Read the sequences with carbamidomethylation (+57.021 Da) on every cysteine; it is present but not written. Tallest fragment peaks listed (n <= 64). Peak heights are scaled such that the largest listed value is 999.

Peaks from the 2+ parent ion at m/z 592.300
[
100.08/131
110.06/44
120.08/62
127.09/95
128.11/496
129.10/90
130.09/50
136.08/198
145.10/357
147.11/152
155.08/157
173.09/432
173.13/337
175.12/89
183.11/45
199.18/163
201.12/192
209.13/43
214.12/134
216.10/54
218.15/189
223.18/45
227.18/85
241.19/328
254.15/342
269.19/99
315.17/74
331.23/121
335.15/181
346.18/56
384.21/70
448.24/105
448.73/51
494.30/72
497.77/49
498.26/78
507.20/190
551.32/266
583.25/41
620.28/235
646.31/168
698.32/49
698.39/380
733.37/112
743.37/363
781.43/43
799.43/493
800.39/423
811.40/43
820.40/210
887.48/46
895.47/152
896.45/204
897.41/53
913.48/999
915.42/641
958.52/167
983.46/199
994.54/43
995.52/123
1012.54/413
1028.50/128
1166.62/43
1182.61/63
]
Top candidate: (+42.01)-ILDGPPGTSER
ID confidence: medium
Other contenders: none
Precursor neutral mass: 1182.585 Da
Assigned peaks:
175.12 → y1
646.31 → y6
743.37 → y7
800.39 → y8
915.42 → y9
1028.50 → y10
269.19 → b2
384.21 → b3
897.41 → y9-H2O
128.11 → a1
241.19 → a2

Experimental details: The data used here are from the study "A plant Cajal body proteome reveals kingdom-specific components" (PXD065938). Species sampled: Nicotiana benthamiana. Recorded for this sample: material: leaf nuclear fractions and isolated Cajal bodies; extract: fluorescence-activated sorted nuclei and particles, crosslink reversed; method: label-free, Orbitrap Exploris 480, top20 HCD; pooled peak list. Proteins were digested with trypsin. Peaks come from MaxQuant's processed lists, in which most multiply charged fragments are given as 1+.